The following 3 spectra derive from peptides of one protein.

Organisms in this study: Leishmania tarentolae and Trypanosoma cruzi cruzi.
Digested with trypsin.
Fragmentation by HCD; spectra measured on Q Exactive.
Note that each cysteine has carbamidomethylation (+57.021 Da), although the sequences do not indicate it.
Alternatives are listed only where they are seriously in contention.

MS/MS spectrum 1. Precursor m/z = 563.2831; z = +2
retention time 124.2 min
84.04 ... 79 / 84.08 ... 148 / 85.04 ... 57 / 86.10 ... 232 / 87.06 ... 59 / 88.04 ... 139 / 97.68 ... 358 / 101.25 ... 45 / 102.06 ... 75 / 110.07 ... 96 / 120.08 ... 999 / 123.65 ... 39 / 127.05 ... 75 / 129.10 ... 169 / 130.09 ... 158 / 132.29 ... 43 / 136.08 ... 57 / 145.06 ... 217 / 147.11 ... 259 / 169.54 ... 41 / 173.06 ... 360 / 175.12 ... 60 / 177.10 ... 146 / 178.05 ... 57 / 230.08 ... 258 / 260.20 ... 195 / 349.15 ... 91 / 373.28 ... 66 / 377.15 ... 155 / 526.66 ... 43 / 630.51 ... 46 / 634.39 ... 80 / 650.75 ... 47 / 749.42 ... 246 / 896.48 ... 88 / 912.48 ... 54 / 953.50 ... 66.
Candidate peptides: {"DGGFDNFILK": "near certain, 99%"}
Matched peaks: 84.08 -> imm K-NH3 | 86.10 -> imm L/I | 87.06 -> imm N | 88.04 -> a1 | 120.08 -> imm F | 129.10 -> y1-H2O | 130.09 -> y1-NH3 | 145.06 -> a2 | 147.11 -> y1 | 173.06 -> b2 | 230.08 -> b3 | 260.20 -> y2 | 349.15 -> a4 | 373.28 -> y3 | 377.15 -> b4 | 634.39 -> y5 | 749.42 -> y6 | 896.48 -> y7 | 953.50 -> y8

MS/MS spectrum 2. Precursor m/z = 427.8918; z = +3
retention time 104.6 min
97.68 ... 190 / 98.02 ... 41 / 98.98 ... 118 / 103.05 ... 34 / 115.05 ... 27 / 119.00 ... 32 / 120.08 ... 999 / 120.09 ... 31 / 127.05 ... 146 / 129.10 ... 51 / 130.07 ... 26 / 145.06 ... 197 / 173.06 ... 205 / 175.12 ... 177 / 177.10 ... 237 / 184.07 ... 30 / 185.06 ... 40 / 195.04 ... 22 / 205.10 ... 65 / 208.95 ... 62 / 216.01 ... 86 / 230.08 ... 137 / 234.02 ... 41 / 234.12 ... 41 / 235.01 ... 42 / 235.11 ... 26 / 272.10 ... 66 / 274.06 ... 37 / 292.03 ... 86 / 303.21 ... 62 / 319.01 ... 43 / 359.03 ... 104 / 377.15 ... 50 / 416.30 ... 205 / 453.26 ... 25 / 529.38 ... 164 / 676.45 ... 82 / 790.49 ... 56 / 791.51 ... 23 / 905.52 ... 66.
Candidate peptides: {"DGGFDNFILKR": "near certain, 99%"}
Matched peaks: 115.05 -> int. GG | 120.08 -> imm F | 145.06 -> a2 | 173.06 -> b2 | 175.12 -> y1 | 177.10 -> int. GF-CO | 205.10 -> int. GF | 230.08 -> b3 | 303.21 -> y2 | 377.15 -> b4 | 416.30 -> y3 | 453.26 -> y7++ | 529.38 -> y4 | 676.45 -> y5 | 790.49 -> y6 | 905.52 -> y7

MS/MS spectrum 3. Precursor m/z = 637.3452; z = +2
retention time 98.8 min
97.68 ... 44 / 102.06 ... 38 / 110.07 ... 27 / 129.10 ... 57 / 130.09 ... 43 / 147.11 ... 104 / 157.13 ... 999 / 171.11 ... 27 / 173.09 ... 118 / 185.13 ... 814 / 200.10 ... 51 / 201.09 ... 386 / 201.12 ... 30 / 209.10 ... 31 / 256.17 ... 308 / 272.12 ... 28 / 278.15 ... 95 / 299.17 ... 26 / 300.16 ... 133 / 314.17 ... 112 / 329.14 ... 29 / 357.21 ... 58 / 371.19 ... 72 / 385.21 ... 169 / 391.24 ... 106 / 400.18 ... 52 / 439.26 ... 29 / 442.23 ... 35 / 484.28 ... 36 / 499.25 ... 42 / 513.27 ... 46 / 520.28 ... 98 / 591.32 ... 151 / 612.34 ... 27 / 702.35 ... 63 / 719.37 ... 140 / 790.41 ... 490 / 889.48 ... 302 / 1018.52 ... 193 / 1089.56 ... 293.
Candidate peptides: {"ALAEVAQAELMK": "near certain, 99%"}
Matched peaks: 102.06 -> imm E | 129.10 -> y1-H2O | 130.09 -> y1-NH3 | 147.11 -> y1 | 157.13 -> a2 | 171.11 -> int. VA | 173.09 -> int. AE-CO | 185.13 -> b2 | 200.10 -> int. AQ | 201.09 -> int. AE | 256.17 -> b3 | 278.15 -> y2 | 299.17 -> int. VAQ | 300.16 -> int. AEV | 314.17 -> int. LAE | 329.14 -> int. QAE | 357.21 -> a4 | 371.19 -> int. AEVA | 385.21 -> b4 | 391.24 -> y3 | 400.18 -> int. AQAE | 442.23 -> int. QAEL | 484.28 -> b5 | 520.28 -> y4 | 591.32 -> y5 | 702.35 -> y6-NH3 | 719.37 -> y6 | 790.41 -> y7 | 889.48 -> y8 | 1018.52 -> y9 | 1089.56 -> y10

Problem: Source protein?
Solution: 39S ribosomal protein L28, mitochondrial (LtaPh_3027400, A0A640KN30, Leishmania tarentolae).

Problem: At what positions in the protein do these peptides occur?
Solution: DGGFDNFILK (133-142), DGGFDNFILKR (133-143), ALAEVAQAELMK (179-190).

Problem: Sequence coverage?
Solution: 23 of 234 residues, which is 10%.